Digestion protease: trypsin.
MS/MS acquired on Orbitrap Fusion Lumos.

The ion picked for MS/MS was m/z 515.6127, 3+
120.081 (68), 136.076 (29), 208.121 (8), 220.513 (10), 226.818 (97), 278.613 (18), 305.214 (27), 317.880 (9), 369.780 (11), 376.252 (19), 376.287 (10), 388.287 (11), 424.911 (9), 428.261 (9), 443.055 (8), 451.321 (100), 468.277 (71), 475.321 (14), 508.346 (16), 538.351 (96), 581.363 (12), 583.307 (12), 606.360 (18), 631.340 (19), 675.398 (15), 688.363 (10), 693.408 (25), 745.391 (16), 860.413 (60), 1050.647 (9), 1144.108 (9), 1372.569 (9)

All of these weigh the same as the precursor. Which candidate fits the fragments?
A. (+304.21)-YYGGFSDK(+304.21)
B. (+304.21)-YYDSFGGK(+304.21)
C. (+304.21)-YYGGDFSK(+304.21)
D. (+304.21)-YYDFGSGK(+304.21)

C, peptide (+304.21)-YYGGDFSK(+304.21). Counting the matched b and y ions gives 5 for A, 4 for B, 7 for C and 4 for D.

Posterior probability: 99%
Peak labels: 120.081 is F immonium | 136.076 is Y immonium | 305.214 is cleaved tag | 451.321 is y1+ | 468.277 is b1+ | 538.351 is y2+ | 631.340 is b2+ | 688.363 is b3+ | 745.391 is b4+ | 860.413 is b5+